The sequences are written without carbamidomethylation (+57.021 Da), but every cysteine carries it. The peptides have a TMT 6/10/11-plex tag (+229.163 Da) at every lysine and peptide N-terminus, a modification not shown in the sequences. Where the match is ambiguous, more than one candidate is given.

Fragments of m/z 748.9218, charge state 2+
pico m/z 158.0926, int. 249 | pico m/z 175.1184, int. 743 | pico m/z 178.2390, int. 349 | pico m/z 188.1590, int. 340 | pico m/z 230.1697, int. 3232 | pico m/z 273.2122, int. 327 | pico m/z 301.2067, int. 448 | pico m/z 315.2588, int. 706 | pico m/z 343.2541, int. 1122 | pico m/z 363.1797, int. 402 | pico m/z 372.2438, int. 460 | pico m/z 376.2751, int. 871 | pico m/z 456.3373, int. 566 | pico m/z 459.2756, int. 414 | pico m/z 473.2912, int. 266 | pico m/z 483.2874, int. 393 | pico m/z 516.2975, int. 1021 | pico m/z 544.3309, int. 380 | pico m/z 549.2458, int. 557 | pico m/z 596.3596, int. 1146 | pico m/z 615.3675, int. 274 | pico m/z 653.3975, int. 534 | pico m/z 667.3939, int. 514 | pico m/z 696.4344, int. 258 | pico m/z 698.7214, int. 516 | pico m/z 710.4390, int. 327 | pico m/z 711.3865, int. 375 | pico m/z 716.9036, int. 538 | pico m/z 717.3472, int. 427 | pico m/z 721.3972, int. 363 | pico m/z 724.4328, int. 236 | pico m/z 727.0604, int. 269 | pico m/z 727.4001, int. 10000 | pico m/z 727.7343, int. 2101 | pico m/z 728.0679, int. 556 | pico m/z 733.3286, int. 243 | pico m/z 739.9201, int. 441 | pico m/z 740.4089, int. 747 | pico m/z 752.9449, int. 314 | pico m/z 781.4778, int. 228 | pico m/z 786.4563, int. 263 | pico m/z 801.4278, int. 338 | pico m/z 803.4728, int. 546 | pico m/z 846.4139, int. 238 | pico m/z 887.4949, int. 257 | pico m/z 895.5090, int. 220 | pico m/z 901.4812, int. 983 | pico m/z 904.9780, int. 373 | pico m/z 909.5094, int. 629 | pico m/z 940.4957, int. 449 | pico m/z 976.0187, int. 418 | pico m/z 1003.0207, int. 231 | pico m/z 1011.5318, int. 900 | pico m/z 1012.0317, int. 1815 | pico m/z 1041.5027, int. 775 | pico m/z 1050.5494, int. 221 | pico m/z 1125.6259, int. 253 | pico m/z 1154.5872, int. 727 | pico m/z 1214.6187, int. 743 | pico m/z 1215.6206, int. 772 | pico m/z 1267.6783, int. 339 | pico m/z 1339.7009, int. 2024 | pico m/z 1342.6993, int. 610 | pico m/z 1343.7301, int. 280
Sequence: IISNEDGYK, 99%
PTMs: only the fixed ones
Elemental formula: C61[13C]8H111N13[15N]2O21
Error: +0.2 ppm
Backbone bonds with an ion: 5 of 8
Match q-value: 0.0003
Residues the ladder does not order: S3-E5, G7-Y8
Peak labels: y1+ 376.28; y3+ 596.36; y4+ 711.39; y7+ 1041.50; y8+ 1154.59; b1+ 343.25; b2+ 456.34; b5+ 786.46; b6+ 901.48; b7-H2O+ 940.50; a1+ 315.26; precursor-H2O++ 739.92; precursor-NH3++ 740.41; tag ion 230.17

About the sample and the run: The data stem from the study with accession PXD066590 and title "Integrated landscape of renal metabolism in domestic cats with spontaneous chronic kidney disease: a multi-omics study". Sample species: Felis catus. Sample conditions: material: kidney medulla. Proteolytic enzyme: trypsin. Spectra from Orbitrap Fusion Lumos.